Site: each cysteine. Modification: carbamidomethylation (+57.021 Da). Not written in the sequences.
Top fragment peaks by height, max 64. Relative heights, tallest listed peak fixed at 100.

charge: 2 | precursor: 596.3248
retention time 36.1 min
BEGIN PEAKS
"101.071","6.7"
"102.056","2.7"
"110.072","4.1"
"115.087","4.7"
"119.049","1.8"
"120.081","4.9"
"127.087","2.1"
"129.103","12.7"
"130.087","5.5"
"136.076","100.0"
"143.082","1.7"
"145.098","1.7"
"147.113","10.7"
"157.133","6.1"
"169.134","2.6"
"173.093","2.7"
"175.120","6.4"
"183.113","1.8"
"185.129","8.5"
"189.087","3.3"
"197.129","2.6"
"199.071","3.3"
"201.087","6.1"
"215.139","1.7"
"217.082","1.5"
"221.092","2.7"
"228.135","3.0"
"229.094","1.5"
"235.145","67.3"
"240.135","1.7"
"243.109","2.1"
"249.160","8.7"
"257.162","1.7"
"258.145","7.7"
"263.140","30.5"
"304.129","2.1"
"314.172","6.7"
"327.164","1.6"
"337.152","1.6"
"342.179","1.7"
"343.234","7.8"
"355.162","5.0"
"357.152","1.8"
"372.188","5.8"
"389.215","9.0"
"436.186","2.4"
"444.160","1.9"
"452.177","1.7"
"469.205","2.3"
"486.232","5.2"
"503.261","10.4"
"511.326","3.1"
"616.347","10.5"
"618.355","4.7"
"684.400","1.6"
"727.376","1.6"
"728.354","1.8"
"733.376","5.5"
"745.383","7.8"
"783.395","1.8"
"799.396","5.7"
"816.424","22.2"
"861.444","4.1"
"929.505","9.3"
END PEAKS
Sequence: VYIAELNNQK (confidence 99%)
Modified residues: none
Error: +4.6 ppm
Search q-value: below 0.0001
Neutral mass: 1190.635 Da
Peak labels: immonium Y = 136.076; a2+ = 235.145; b2+ = 263.140; y7+ = 816.424; y1-H2O+ = 129.103; y1+ = 147.113; y5+ = 616.347; y4+ = 503.261; y8+ = 929.505; y3+ = 389.215; internal IA = 185.129; y6+ = 745.383; y2-NH3+ = 258.145; internal IAE = 314.172; immonium Q = 101.071; internal AE = 201.087; internal IA-CO = 157.133; y3-NH3+ = 372.188; y7-NH3+ = 799.396; y1-NH3+ = 130.087; y4-NH3+ = 486.232; internal LN = 228.135; internal AE-CO = 173.093; immonium E = 102.056; internal NQ = 243.109; y6-NH3+ = 728.354; internal NNQ = 357.152; internal LNN = 342.179; y2-H2O+ = 257.162; y6-H2O+ = 727.376; internal NN = 229.094

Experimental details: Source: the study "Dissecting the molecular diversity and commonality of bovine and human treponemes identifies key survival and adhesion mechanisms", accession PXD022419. Experimental condition: material: cell pellet. The proteins were cleaved with trypsin. Acquisition was done on Q Exactive.